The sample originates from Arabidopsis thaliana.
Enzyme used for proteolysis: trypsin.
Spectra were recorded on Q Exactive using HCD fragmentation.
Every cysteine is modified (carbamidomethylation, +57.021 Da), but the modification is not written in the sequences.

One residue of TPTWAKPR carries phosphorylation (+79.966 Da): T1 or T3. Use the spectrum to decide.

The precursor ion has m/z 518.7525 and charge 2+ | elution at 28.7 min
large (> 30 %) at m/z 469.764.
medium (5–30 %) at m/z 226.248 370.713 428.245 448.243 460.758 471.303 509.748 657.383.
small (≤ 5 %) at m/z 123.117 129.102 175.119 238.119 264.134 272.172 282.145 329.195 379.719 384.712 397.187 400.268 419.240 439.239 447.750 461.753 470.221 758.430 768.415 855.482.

The peptide is T[Phospho]PTWAKPR, with the modification on T1. y6^2+ at 379.719, y7^2+ at 428.245 and y6 at 758.430 can be explained by T1 but not by T3.

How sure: confident
Annotated peaks: 175.119 y1 +R, 272.172 y2 +P, 400.268 y3 +K, 471.303 y4 +A, 657.383 y5 +W, 329.195 y5^2+, 758.430 y6 +T, 379.719 y6^2+, 855.482 y7 +P, 428.245 y7^2+, 370.713 y6-H2O^2+, 419.240 y7-H2O^2+, 282.145 b3-H3PO4, 469.764 precursor-H3PO4^2+, 509.748 precursor-H2O^2+